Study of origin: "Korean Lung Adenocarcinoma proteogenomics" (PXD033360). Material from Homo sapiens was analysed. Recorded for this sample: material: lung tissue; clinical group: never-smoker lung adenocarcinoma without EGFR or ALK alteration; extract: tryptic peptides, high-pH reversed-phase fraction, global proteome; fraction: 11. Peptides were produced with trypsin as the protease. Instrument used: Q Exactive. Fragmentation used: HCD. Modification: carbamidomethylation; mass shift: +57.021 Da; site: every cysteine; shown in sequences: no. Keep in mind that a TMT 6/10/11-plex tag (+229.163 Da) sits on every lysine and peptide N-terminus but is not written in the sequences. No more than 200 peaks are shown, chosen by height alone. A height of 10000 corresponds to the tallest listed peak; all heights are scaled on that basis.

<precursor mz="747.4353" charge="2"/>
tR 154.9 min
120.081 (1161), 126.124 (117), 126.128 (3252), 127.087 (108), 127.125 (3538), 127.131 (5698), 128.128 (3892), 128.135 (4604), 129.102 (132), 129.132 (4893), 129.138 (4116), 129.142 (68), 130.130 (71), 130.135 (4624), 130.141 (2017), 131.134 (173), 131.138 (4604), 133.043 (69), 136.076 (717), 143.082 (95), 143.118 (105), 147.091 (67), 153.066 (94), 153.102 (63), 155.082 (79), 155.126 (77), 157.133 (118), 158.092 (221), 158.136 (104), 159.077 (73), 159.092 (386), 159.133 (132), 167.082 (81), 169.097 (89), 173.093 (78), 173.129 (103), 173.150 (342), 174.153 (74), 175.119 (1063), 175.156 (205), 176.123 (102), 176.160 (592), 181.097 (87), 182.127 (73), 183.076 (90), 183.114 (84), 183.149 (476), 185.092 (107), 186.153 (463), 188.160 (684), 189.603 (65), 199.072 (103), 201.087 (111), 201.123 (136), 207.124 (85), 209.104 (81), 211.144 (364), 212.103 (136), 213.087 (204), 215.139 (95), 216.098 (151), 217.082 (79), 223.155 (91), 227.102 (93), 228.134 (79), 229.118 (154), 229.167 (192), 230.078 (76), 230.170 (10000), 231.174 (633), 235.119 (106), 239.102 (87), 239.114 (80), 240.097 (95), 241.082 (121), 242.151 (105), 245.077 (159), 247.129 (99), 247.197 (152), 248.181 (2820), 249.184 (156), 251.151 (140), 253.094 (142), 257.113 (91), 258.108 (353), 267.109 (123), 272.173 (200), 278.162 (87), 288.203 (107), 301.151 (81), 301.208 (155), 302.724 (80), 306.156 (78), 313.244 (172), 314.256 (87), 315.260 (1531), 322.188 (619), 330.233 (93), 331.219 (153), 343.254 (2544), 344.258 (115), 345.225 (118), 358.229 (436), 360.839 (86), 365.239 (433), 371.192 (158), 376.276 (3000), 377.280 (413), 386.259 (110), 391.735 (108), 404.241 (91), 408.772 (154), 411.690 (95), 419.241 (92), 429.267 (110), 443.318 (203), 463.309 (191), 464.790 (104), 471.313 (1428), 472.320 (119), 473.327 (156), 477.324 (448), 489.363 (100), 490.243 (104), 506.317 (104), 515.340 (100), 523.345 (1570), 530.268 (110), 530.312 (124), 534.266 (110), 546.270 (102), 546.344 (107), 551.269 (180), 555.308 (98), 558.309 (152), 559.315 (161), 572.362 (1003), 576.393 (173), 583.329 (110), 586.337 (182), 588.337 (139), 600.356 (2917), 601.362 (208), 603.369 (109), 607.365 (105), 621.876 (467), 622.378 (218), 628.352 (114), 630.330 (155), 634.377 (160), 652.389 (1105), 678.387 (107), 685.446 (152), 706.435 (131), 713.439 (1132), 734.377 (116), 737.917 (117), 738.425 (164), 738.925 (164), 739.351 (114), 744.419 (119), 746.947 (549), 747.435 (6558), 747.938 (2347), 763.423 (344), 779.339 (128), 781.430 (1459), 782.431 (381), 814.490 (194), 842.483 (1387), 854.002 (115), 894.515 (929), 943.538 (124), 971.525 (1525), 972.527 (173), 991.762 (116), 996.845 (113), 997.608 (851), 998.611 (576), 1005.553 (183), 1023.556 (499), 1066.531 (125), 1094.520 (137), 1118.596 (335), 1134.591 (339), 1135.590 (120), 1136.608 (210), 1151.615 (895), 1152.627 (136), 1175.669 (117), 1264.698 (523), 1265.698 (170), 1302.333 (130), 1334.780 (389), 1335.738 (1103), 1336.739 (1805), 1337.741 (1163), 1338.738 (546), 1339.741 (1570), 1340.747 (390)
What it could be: {"LQEIEEFK": "firm, 99%"}
Monoisotopic mass: 1492.8543 Da; Backbone bonds with an ion: 7 of 7; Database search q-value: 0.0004; From protein: Protein PET100 homolog, mitochondrial (PET100, P0DJ07); Residues: 47-54; Observed mass: 1492.856 Da
Peak assignments: 376.28 y1, 523.35 y2, 652.39 y3, 781.43 y4, 894.52 y5, 1023.56 y6, 1151.62 y7, 343.25 b1, 471.31 b2, 600.36 b3, 713.44 b4, 842.48 b5, 971.53 b6, 1118.60 b7, 506.32 y2-NH3, 634.38 y3-H2O, 763.42 y4-H2O, 1005.55 y6-H2O, 1134.59 y7-NH3, 583.33 b3-NH3, 315.26 a1, 443.32 a2, 572.36 a3, 685.45 a4, 814.49 a5, 738.43 precursor-H2O(2+), 738.93 precursor-NH3(2+), 747.44 precursor(2+), 240.10 internal QE-H2O, 258.11 internal QE, 371.19 internal QEI, 120.08 immonium F, 230.17 whole tag, 126.12 tag reporter, 126.13 tag reporter, 127.13 tag reporter, 127.13 tag reporter, 128.13 tag reporter, 128.14 tag reporter, 129.13 tag reporter, 129.14 tag reporter, 129.14 tag reporter, 130.13 tag reporter, 130.14 tag reporter, 130.14 tag reporter, 131.13 tag reporter, 131.14 tag reporter, 231.17 whole tag isotope, 344.26 b1 isotope, 377.28 y1 isotope, 472.32 b2 isotope, 601.36 b3 isotope, 747.94 precursor(2+) isotope, 782.43 y4 isotope, 972.53 b6 isotope, 1135.59 y7-NH3 isotope, 1152.63 y7 isotope